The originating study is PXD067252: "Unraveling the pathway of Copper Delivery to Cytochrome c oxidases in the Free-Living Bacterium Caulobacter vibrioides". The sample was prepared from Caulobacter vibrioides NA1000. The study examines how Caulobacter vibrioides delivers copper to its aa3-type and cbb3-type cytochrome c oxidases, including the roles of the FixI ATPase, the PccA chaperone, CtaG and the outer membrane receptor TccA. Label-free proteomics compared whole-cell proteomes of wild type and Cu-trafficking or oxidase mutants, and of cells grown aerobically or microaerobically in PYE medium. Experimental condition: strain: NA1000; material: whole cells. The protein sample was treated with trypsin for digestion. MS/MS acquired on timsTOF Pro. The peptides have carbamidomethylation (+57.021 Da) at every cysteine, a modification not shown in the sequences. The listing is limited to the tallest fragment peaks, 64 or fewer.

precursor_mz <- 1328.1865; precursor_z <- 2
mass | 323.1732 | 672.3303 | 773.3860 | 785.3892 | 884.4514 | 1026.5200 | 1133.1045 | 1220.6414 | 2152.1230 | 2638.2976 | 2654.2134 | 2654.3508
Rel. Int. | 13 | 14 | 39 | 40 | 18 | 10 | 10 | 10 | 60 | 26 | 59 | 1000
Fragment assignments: 785.39 = y(8), 884.45 = y(9), 2152.12 = y(23), 1133.10 = y(24)^2, 672.33 = b(7), 773.39 = b(8), 1026.52 = b(11)
Proposed peptides:
#1 AFGDLPATPGVGLAQSAAFVGGPQAEAR - very likely
Mods: none
Elemental formula: C118H183N33O37
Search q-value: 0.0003
Protein match: Zinc protease (CCNA_03509, A0A0H3CBS2)
Position in protein: 205-232
Species: Caulobacter vibrioides
Residues whose order the peaks leave open: A1-D4, P6-A7, P9-V11, G12-F19, G21-R28